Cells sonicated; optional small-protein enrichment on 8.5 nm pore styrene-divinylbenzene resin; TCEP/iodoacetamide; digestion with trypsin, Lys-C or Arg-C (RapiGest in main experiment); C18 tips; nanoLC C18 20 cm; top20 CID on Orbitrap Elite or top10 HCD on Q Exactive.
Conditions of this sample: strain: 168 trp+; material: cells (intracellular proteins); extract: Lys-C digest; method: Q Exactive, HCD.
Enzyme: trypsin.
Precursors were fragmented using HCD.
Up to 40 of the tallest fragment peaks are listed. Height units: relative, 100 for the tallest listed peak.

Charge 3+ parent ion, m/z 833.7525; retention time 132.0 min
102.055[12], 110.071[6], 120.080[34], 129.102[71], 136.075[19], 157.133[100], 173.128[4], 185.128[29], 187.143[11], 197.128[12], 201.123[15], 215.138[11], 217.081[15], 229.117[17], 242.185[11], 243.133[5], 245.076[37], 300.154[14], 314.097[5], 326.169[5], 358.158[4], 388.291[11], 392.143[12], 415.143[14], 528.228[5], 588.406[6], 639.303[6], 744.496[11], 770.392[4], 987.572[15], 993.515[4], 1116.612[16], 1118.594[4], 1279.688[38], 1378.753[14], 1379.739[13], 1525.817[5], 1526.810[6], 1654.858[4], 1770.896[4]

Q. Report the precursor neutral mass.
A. 2498.236 Da; that is (m/z − 1.00728) times 3.

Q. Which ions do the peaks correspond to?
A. 388.29 y3+ +KLK; 588.41 y5+ +SL; 744.50 y7+ +GV; 987.57 y9+ +NE; 1116.61 y10+ +E; 1279.69 y11+ +Y; 1378.75 y12+ +V; 1525.82 y13+ +F; 1654.86 y14+ +E; 185.13 b2+ +AI; 300.15 b3+ +D; 129.10 y1-H2O+; 242.19 y2-H2O+; 157.13 a2+; 173.13 int. SL-CO; 187.14 int. TI-CO; 197.13 int. TI-H2O; 201.12 int. SL; 215.14 int. TI; 217.08 int. ES; 229.12 int. ID; 245.08 int. DE; 358.16 int. IDE; 392.14 int. DEF; 102.06 imm(E); 120.08 imm(F); 136.08 imm(Y); 1526.81 y13+ isotope

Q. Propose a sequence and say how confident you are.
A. {"AIDESTIDEFVYENEGVSLKLK": "99%"}

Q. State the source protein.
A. Biotin carboxyl carrier protein of acetyl-CoA carboxylase (accB, P49786), residues 13 to 34.